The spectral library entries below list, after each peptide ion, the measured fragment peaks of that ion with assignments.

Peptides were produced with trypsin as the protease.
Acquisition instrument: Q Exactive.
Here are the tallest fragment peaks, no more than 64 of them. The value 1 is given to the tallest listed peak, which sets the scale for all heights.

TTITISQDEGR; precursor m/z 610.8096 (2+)
1) x = 1018.510, i = 0.30, ion = y9
2) x = 948.396, i = 0.40
3) x = 905.434, i = 1.00, ion = y8
4) x = 893.384, i = 0.12
5) x = 874.447, i = 0.10
6) x = 804.390, i = 0.50, ion = y7
7) x = 794.378, i = 0.15
8) x = 711.401, i = 0.10
9) x = 691.301, i = 0.91, ion = y6
10) x = 688.360, i = 0.10
11) x = 674.276, i = 0.09, ion = y6-NH3
12) x = 631.316, i = 0.11
13) x = 592.286, i = 0.11
14) x = 560.272, i = 0.08
15) x = 499.292, i = 0.12
16) x = 399.225, i = 0.31, ion = b4-H2O
17) x = 361.183, i = 0.25, ion = y3
18) x = 355.199, i = 0.10
19) x = 355.070, i = 0.08
20) x = 313.115, i = 0.40
21) x = 298.176, i = 0.34, ion = b3-H2O
22) x = 272.172, i = 0.79
23) x = 247.111, i = 0.07
24) x = 244.165, i = 0.37
25) x = 239.100, i = 0.07
26) x = 232.141, i = 0.15, ion = y2
27) x = 226.156, i = 0.07
28) x = 219.116, i = 0.28
29) x = 217.081, i = 0.07
30) x = 216.098, i = 0.07, ion = int(SQ)
31) x = 215.140, i = 0.27, ion = int(TI)
32) x = 203.103, i = 0.48, ion = b2
33) x = 201.123, i = 0.06, ion = int(IS)
34) x = 187.144, i = 0.36, ion = int(TI-CO)
35) x = 185.129, i = 0.13
36) x = 185.092, i = 0.43, ion = b2-H2O
37) x = 175.119, i = 0.33, ion = y1
38) x = 175.106, i = 0.09, ion = a2
39) x = 173.129, i = 0.06, ion = int(IS-CO)
40) x = 159.077, i = 0.08
41) x = 157.098, i = 0.09
How sure: 0.99

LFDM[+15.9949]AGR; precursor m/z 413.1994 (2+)
1) x = 780.321, i = 0.03
2) x = 712.306, i = 0.12, ion = y6
3) x = 648.311, i = 0.09, ion = y6-CH4SO
4) x = 575.287, i = 0.03
5) x = 565.239, i = 0.31, ion = y5
6) x = 501.241, i = 0.23, ion = y5-CH4SO
7) x = 450.209, i = 0.03, ion = y4
8) x = 386.215, i = 0.02, ion = y4-CH4SO
9) x = 303.179, i = 0.03, ion = y3
10) x = 261.161, i = 0.07, ion = b2
11) x = 251.150, i = 0.14
12) x = 233.164, i = 0.31, ion = a2
13) x = 232.140, i = 0.03, ion = y2
14) x = 223.155, i = 0.12
15) x = 201.123, i = 0.12
16) x = 200.139, i = 0.10
17) x = 199.180, i = 0.03
18) x = 187.144, i = 0.04
19) x = 175.119, i = 0.08, ion = y1
20) x = 171.076, i = 0.03
21) x = 155.118, i = 0.02
22) x = 147.113, i = 0.12
23) x = 143.118, i = 0.02
24) x = 141.102, i = 0.03
25) x = 136.076, i = 0.16
26) x = 133.043, i = 0.03
27) x = 130.086, i = 0.04
28) x = 129.594, i = 0.03
29) x = 129.103, i = 0.14
30) x = 120.081, i = 0.46, ion = immonium F
31) x = 110.072, i = 0.16
32) x = 104.053, i = 0.02, ion = immonium M
33) x = 88.040, i = 0.08, ion = immonium D
34) x = 86.097, i = 1.00, ion = immonium L/I
35) x = 84.081, i = 0.14
36) x = 74.618, i = 0.02
37) x = 74.061, i = 0.03
38) x = 72.081, i = 0.18
39) x = 70.066, i = 0.09
40) x = 69.071, i = 0.02
41) x = 60.045, i = 0.02
How sure: 0.99

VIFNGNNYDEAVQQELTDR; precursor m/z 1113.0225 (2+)
1) x = 1865.790, i = 0.26
2) x = 1751.770, i = 0.27, ion = y15
3) x = 1695.733, i = 0.28
4) x = 1580.696, i = 0.25
5) x = 1467.683, i = 0.27, ion = y12 isotope
6) x = 1466.677, i = 0.26, ion = y12
7) x = 1303.607, i = 0.85, ion = y11
8) x = 1189.568, i = 0.23
9) x = 1188.586, i = 0.31, ion = y10
10) x = 1104.561, i = 0.33
11) x = 1059.535, i = 0.66, ion = y9
12) x = 988.503, i = 0.84, ion = y8
13) x = 889.436, i = 1.00, ion = y7
14) x = 761.378, i = 0.98, ion = y6
15) x = 633.320, i = 0.56, ion = y5
16) x = 534.861, i = 0.20
17) x = 504.278, i = 0.62, ion = y4
18) x = 409.565, i = 0.17
19) x = 391.195, i = 0.63, ion = y3
20) x = 360.228, i = 0.18, ion = b3
21) x = 290.143, i = 0.15, ion = y2
22) x = 213.160, i = 0.68, ion = b2
23) x = 185.165, i = 0.57, ion = a2
24) x = 175.119, i = 0.22, ion = y1
How sure: 0.99

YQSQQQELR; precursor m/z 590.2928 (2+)
1) x = 1000.472, i = 0.03
2) x = 999.480, i = 0.03, ion = y8-NH3
3) x = 992.739, i = 0.02
4) x = 948.417, i = 0.02
5) x = 888.451, i = 0.65, ion = y7
6) x = 878.416, i = 0.07
7) x = 877.428, i = 0.11
8) x = 871.428, i = 0.03, ion = y7-NH3
9) x = 870.445, i = 0.03, ion = y7-H2O
10) x = 801.417, i = 0.09, ion = y6
11) x = 790.355, i = 0.02
12) x = 776.371, i = 0.03
13) x = 675.331, i = 0.03
14) x = 673.359, i = 0.07, ion = y5
15) x = 613.304, i = 0.07
16) x = 545.306, i = 0.04, ion = y4
17) x = 500.250, i = 0.03, ion = y8-NH3(2+)
18) x = 499.755, i = 0.03, ion = y8-H2O(2+)
19) x = 417.244, i = 0.09, ion = y3
20) x = 292.129, i = 0.23, ion = b2
21) x = 288.202, i = 0.10, ion = y2
22) x = 284.124, i = 0.03
23) x = 275.103, i = 0.15, ion = b2-NH3
24) x = 247.106, i = 0.02
25) x = 232.140, i = 0.07
26) x = 218.148, i = 0.02
27) x = 216.097, i = 0.04, ion = int(QS)
28) x = 181.097, i = 0.46
29) x = 175.119, i = 0.15, ion = y1
30) x = 175.071, i = 0.03
31) x = 171.112, i = 0.04
32) x = 147.044, i = 0.03
33) x = 136.076, i = 1.00, ion = immonium Y
34) x = 120.081, i = 0.03
35) x = 102.055, i = 0.02, ion = immonium E
36) x = 101.071, i = 0.04, ion = immonium Q
37) x = 91.055, i = 0.02
38) x = 86.097, i = 0.09, ion = immonium L/I
39) x = 84.045, i = 0.04, ion = immonium E-H2O
How sure: 0.99